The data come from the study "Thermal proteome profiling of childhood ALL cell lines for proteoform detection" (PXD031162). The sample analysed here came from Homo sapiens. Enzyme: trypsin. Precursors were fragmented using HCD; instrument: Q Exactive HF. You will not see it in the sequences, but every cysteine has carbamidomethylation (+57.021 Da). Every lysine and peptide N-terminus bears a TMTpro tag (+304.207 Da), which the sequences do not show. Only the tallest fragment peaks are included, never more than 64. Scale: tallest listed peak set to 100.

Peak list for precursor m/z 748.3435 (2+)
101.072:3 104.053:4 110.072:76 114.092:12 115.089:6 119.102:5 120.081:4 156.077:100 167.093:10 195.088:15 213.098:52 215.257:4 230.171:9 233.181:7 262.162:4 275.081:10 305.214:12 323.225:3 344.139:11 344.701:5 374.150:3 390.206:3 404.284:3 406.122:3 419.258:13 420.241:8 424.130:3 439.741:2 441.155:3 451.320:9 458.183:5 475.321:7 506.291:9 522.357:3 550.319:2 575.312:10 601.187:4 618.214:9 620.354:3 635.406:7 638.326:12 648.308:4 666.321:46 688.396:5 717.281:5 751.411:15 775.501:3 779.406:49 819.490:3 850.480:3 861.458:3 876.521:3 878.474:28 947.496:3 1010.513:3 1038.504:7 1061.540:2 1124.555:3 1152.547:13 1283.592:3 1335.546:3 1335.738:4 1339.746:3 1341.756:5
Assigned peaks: 104.053 -> imm M; 110.072 -> imm H; 156.077 -> y1; 195.088 -> y2-H2O; 213.098 -> y2; 275.081 -> int(CN); 305.214 -> whole tag; 344.139 -> y3; 374.150 -> int(VCN); 406.122 -> int(CNM); 419.258 -> b1; 441.155 -> y4-NH3; 458.183 -> y4; 506.291 -> b2; 601.187 -> y5-NH3; 618.214 -> y5; 638.326 -> a3; 648.308 -> b3-H2O; 666.321 -> b3; 717.281 -> y6; 751.411 -> a4; 779.406 -> b4; 850.480 -> a5; 878.474 -> b5; 1010.513 -> a6; 1038.504 -> b6; 1124.555 -> a7; 1152.547 -> b7; 1283.592 -> b8
First choice: NSCIVCNMGH
Reliability: 0.99
Elemental formula: C53[13C]7H99N17[15N]2O19S3; Theoretical neutral mass: 1494.6702 Da; Mass error: +1.5 ppm; Matched intensity: 75%; Bond coverage: 9 of 9; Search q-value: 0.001; Precursor neutral mass: 1494.672 Da; Residues whose order the peaks leave open: none